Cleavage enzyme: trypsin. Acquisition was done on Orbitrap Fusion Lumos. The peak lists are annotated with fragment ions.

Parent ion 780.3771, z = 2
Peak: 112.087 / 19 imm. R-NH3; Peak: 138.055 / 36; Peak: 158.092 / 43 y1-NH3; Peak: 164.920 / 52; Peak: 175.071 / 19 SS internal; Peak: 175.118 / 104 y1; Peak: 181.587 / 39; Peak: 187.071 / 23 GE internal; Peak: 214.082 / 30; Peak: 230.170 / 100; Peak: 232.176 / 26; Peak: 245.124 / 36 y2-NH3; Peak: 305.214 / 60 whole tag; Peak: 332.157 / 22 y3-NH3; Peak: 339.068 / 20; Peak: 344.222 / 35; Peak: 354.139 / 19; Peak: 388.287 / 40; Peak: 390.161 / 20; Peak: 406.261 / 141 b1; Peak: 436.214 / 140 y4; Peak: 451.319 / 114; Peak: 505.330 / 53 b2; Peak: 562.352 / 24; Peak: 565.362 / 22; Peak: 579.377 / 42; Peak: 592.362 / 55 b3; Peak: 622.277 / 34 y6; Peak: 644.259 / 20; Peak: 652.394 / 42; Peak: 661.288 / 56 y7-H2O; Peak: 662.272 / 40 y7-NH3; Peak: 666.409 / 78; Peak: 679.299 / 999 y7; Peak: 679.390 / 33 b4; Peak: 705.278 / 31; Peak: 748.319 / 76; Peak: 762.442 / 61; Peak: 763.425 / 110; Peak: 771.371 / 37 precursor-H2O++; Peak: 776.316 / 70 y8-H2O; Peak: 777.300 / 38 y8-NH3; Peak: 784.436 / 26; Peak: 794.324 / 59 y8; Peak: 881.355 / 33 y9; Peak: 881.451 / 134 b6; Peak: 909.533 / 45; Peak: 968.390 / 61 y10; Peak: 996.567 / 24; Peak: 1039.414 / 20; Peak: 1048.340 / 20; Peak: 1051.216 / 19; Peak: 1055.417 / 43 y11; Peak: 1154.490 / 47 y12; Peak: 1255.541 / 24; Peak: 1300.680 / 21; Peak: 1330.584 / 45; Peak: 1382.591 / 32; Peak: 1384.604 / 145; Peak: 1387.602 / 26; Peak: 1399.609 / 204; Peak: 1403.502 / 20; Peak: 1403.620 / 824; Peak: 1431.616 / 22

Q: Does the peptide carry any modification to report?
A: Yes, it has a TMTpro tag on the N-terminus and deamidation on N6.

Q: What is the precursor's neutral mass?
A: First m/z − 1.00728, then × 2: 1558.740 Da.

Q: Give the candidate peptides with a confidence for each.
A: (tmtpro)-TVSSSN(deam)GGESSSR
Estimated probability: 99%

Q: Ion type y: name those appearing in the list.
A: y1, y4, y6, y7, y8, y9, y10, y11 and y12.

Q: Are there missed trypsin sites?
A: No site was missed.